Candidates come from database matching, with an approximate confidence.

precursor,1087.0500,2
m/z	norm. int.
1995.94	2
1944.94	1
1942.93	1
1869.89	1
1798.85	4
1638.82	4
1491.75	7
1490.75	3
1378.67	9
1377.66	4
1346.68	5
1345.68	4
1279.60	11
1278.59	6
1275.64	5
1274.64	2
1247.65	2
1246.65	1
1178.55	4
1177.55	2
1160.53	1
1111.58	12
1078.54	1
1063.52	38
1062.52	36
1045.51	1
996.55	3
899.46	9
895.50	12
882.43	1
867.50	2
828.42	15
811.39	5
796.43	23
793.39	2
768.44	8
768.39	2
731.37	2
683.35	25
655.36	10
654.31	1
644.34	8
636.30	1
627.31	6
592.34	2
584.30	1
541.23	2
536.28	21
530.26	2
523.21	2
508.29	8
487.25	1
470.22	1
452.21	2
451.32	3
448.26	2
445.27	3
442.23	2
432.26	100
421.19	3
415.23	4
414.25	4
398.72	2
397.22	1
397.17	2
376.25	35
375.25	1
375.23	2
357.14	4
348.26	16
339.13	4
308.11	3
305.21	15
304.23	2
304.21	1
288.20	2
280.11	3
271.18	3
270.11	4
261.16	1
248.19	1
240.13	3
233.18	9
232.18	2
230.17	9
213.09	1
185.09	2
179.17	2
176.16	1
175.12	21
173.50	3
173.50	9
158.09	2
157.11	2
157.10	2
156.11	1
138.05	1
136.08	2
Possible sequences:
  (tmtpro)-AC(cam)FLVTDYAPSPDGSIR - 99%
Monoisotopic mass: 2172.0846 Da
Error: +0.4 ppm
Species: Rattus norvegicus
Measured neutral mass: 2172.085 Da
Peak labels: 136.08 immonium Y, 157.10 int(PS-28), 157.11 y1-18, 158.09 y1-17, 175.12 y1, 185.09 int(PS), 213.09 int(PD), 261.16 int(FL), 270.11 int(PDG), 271.18 y2-17, 280.11 int(C(cam)F-28), 288.20 y2, 305.21 intact tag, 308.11 int(C(cam)F), 348.26 a1, 357.14 int(SPDG), 375.23 y3, 376.25 b1, 397.17 int(PSPD), 414.25 y4-18, 415.23 y4-17, 421.19 int(C(cam)FL), 432.26 y4, 470.22 int(PDGSI), 508.29 a2, 530.26 y5-17, 536.28 b2, 541.23 int(PSPDGS), 627.31 y6-17, 644.34 y6, 655.36 a3, 683.35 b3, 731.37 y7, 768.44 a4, 796.43 b4, 811.39 y8-17, 828.42 y8, 867.50 a5, 882.43 y9-17, 895.50 b5, 899.46 y9, 996.55 b6, 1062.52 y10, 1063.52 y10 iso1, 1078.54 precursor-17(2+), 1111.58 b7, 1160.53 y11-17, 1177.55 y11, 1246.65 a8, 1274.64 b8, 1278.59 y12, 1345.68 b9, 1346.68 b9 iso1, 1377.66 y13, 1490.75 y14, 1798.85 b14

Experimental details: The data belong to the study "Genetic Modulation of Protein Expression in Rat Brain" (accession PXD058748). Taxonomy: Rattus norvegicus. The digesting enzyme was trypsin. Instrument: Orbitrap Fusion, HCD.